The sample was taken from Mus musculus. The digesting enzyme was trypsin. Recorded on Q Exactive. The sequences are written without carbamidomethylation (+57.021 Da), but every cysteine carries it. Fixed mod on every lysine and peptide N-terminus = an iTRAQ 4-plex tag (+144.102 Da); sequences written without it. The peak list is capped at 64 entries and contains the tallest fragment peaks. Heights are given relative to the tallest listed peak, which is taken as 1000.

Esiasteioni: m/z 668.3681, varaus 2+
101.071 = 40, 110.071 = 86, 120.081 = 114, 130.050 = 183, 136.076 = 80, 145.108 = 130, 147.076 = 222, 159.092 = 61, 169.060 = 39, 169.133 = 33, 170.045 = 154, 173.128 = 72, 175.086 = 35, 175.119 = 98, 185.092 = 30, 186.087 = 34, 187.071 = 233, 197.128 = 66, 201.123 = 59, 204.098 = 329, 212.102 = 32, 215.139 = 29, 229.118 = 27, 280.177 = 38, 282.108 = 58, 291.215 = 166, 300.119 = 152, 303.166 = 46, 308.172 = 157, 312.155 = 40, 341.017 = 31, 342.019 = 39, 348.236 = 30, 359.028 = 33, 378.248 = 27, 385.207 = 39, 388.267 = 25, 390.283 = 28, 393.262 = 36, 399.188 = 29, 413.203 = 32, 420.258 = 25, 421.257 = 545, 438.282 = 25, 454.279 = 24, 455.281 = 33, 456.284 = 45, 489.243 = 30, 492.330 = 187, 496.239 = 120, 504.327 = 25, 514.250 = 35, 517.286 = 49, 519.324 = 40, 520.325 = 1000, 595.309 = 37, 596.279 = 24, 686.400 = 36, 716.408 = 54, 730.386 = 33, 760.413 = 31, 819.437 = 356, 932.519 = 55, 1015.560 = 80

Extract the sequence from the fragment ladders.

At charge 2+, a precursor m/z of 668.3681 gives a neutral mass of 1334.722 Da.

y ions read from the C-terminal end; the starting point is water plus a proton (19.018):
y1 147.076: +128.058 = Q
y2 204.098: +57.022 = G
y3 303.166: +99.068 = V
Difference between MH+ and the last y ion: 1032.56 = residues not identified by this step

b series, N-terminal residue first, counted from a proton (1.007):
b1 308.172: +307.165 = Y with the terminal +144.10
b2 421.257: +113.085 = L/I
b3 520.325: +99.068 = V
b? 819.437: +299.112 = residues not identified by this step
b? 932.519: +113.082 = L/I

Joining the ladders at b 932.519 and y 303.166: 101.05 = T

These steps get as far as YLV<gap 299.112>LTVGQ, leaving the gaps open. Leu and Ile weigh the same, so both are written L.

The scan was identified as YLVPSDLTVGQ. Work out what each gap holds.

PSD weighs 299.112, for the gap of 299.112.
Whole peptide: calculated 1334.720 Da, measured 1334.722.

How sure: confident
Explained peaks: immonium Q at 101.07, y1-NH3 at 130.05, immonium Y at 136.08, tag ion at 145.11, y1 at 147.08, internal VP-CO at 169.13, internal TV-CO at 173.13, internal PS at 185.09, y2-H2O at 186.09, y2-NH3 at 187.07, internal VP at 197.13, internal TV at 201.12, y2 at 204.10, internal LT at 215.14, internal DL at 229.12, a1 at 280.18, internal PSD-H2O at 282.11, internal PSD at 300.12, y3 at 303.17, b1 at 308.17, a2 at 393.26, internal VPSD at 399.19, internal PSDL at 413.20, b2 at 421.26, a3 at 492.33, internal PSDLT at 514.25, b3 at 520.33, b5-H2O at 686.40, b6 at 819.44, b7 at 932.52, b8-H2O at 1015.56